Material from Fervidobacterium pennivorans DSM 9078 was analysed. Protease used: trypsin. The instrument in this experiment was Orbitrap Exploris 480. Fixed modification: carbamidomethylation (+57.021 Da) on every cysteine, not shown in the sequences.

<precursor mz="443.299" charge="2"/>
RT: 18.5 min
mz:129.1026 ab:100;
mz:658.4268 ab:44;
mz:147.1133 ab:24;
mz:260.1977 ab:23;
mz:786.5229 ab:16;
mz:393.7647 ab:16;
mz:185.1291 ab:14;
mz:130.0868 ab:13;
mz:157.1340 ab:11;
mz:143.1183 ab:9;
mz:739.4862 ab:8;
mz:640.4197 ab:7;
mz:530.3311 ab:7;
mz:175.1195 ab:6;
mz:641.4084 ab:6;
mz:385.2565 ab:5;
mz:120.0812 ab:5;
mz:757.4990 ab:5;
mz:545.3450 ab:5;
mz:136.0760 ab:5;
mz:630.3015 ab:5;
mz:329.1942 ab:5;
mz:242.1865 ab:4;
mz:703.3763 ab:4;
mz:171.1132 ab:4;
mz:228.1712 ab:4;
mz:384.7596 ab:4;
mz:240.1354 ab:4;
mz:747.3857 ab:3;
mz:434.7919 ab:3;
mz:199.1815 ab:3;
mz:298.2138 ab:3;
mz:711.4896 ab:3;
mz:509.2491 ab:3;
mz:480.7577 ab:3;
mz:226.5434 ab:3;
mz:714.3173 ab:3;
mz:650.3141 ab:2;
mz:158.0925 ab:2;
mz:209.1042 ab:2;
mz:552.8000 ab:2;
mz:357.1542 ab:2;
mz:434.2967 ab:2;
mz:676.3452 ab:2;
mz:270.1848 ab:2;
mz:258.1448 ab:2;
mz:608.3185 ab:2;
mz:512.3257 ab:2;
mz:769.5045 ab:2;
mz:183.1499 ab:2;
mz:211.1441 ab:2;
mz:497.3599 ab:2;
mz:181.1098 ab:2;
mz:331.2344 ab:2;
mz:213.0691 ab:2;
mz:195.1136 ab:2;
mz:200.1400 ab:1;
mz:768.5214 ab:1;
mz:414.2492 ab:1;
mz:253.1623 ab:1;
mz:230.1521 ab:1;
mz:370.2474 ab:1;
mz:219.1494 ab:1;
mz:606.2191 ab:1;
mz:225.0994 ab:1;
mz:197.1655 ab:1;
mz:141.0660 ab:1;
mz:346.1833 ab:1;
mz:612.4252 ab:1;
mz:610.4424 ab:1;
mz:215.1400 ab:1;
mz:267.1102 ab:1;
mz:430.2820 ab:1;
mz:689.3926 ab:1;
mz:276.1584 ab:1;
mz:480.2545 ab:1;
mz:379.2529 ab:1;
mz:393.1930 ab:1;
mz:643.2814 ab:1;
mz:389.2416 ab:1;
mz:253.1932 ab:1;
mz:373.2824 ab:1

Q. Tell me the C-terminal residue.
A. K = lysine.

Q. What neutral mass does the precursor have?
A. Using (m/z − 1.00728) × 2, the mass is 884.583 Da.

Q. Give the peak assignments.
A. 129.1026 -> y1-H2O, 130.0868 -> y1-NH3, 147.1133 -> y1, 211.1441 -> b2-NH3, 228.1712 -> b2, 258.1448 -> y2-H2O, 276.1584 -> y2, 370.2474 -> b6++, 384.7596 -> y6-H2O++, 385.2565 -> y6-NH3++, 389.2416 -> y3, 393.7647 -> y6++, 434.2967 -> precursor-H2O++, 497.3599 -> b4, 545.3450 -> y4, 610.4424 -> b5, 640.4197 -> y5-H2O, 658.4268 -> y5, 711.4896 -> a6, 739.4862 -> b6, 769.5045 -> y6-NH3, 786.5229 -> y6

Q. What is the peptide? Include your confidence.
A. VKIRLEK
Reliability: 0.99

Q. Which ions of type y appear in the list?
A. y1, y2, y3, y4, y5 and y6.

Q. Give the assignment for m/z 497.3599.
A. The peak at m/z 497.3599 comes from b4, that is, the first 4 residues (VKIR), charge 1+.

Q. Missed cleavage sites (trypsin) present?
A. The sequence shows 2: after K2 and R4.